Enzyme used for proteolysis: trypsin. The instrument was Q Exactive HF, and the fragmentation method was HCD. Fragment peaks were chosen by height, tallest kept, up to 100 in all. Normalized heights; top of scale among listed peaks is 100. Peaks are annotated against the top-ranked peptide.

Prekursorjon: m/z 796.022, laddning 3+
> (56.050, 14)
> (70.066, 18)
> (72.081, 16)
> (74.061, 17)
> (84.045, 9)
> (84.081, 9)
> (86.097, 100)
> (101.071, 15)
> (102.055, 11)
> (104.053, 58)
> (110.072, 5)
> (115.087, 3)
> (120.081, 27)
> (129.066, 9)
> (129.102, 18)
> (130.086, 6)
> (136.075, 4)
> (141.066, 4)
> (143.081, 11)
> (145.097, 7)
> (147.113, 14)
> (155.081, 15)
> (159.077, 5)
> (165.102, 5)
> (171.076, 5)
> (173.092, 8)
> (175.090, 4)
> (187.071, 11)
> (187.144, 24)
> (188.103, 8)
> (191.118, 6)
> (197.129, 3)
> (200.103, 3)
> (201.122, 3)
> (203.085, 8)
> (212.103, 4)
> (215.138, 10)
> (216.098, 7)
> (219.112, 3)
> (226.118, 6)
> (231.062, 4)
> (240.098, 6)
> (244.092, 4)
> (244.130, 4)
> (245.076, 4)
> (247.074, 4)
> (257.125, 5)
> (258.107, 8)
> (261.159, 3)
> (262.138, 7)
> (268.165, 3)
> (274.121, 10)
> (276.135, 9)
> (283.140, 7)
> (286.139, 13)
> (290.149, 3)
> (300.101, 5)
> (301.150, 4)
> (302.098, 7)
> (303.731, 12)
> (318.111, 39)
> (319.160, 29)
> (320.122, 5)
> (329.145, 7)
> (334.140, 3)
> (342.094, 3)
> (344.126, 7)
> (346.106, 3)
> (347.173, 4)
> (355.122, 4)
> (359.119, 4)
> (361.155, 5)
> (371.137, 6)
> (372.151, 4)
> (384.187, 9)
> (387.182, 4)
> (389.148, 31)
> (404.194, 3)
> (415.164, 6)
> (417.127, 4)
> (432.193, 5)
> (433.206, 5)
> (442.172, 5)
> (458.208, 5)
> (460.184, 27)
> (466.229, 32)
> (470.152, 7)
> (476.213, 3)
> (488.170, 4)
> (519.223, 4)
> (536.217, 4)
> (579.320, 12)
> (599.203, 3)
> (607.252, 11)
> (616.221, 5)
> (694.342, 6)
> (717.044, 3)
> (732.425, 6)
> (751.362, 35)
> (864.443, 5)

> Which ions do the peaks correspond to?
y1 +K at 147.113; y1++ at 74.061; y2 +D at 262.138; y3 +G at 319.160; y4 +F at 466.229; y5 +I at 579.320; y6 +D at 694.342; y7 +G at 751.362; y8 +L at 864.443; b2 +AD at 187.071; b3 +M at 318.111; b4 +A at 389.148; b5 +A at 460.184; b6 +F at 607.252; y1-H2O at 129.102; y1-NH3 at 130.086; y2-H2O at 244.130; y3-H2O at 301.150; b3-H2O at 300.101; b4-H2O at 371.137; b5-H2O at 442.172; a2 at 159.077; a4 at 361.155; a5 at 432.193; int. AA-CO at 115.087; int. GA at 129.066; int. AA at 143.081; int. AT-CO at 145.097; int. AT-H2O at 155.081; int. AT at 173.092; int. MA-CO at 175.090; int. TL-CO at 187.144; int. AF-CO at 191.118; int. TL-H2O at 197.129; int. GAA at 200.103; int. MA at 203.085; int. TL at 215.138; int. QD-CO at 216.098; int. AF at 219.112; int. DD at 231.062; int. EGA-H2O at 240.098; int. QD at 244.092; int. DE at 245.076; int. DM at 247.074; int. QQ at 257.125; int. EGA at 258.107; int. IF at 261.159; int. MAA at 274.121; int. FQ at 276.135; int. LGD at 286.139; int. AAF at 290.149; int. DEG at 302.098; int. FGD at 320.122; int. EGAA at 329.145; int. AFQ at 347.173; int. QDD at 359.119; int. QQD at 372.151; int. FQQ at 404.194; int. DDEG at 417.127; int. GDIF at 433.206; int. FQQD at 519.223; Imm-E-H2O at 84.045; Imm-K-NH3 at 84.081; Imm-L/I at 86.097; Imm-Q at 101.071; Imm-E at 102.055; Imm-M at 104.053; Imm-F at 120.081

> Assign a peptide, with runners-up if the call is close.
1) ADMAAFQQDDEGAATLGDIFGDK - very high, 99%

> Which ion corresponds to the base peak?
m/z 86.097 = Imm-L/I; the immonium ion of leucine or isoleucine.

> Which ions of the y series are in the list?
y1, y2, y3, y4, y5, y6, y7 and y8.

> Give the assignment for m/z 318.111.
You are looking at b3 at m/z 318.111, which corresponds to the first 3 residues (ADM), charge 1+.

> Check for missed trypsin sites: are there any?
No.